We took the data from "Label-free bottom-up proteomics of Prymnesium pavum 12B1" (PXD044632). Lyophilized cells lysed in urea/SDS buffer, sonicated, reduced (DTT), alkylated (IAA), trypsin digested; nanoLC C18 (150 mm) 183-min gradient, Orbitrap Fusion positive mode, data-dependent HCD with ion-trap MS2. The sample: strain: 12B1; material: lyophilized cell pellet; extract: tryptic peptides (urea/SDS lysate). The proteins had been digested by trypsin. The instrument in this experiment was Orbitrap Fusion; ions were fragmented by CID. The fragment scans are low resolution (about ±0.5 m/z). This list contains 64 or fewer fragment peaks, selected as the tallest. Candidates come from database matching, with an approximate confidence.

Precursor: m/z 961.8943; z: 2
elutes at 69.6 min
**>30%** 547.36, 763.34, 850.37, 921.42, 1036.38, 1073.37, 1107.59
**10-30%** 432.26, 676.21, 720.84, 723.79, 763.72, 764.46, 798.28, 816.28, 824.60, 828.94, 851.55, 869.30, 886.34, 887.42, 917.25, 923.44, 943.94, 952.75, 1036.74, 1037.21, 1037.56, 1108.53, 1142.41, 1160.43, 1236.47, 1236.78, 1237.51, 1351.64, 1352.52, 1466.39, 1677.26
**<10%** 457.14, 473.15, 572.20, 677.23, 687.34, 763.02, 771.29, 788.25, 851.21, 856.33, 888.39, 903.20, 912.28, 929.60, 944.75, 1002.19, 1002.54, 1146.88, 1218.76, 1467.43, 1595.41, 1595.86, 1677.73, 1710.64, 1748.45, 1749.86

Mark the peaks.
* 432.26 = y3
* 547.36 = y4
* 676.21 = y5
* 763.34 = y6
* 850.37 = y7
* 921.42 = y8
* 1036.38 = y9
* 1107.59 = y10
* 1236.47 = y11
* 1351.64 = y12
* 1466.39 = y13
* 1595.86 = y14
* 1710.64 = y15
* 457.14 = b4
* 572.20 = b5
* 687.34 = b6
* 816.28 = b7
* 887.42 = b8
* 1002.54 = b9
* 1073.37 = b10
* 1160.43 = b11
* 1677.73 = b15
* 903.20 = y8-H2O
* 869.30 = b8-H2O
* 1142.41 = b11-H2O
* 788.25 = a7
* 798.28 = b7-H2O or y14^2+
* 952.75 = precursor-H2O^2+
* 677.23 = y5 13C
* 851.21 = y7 13C
* 888.39 = b8 13C
* 1108.53 = y10 13C
* 1352.52 = y12 13C
* 1467.43 = y13 13C

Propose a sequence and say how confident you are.
- LVDEDDEADASSEDWAR 0.99

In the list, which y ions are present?
y3, y4, y5, y6, y7, y8, y9, y10, y11, y12, y13, y14 and y15.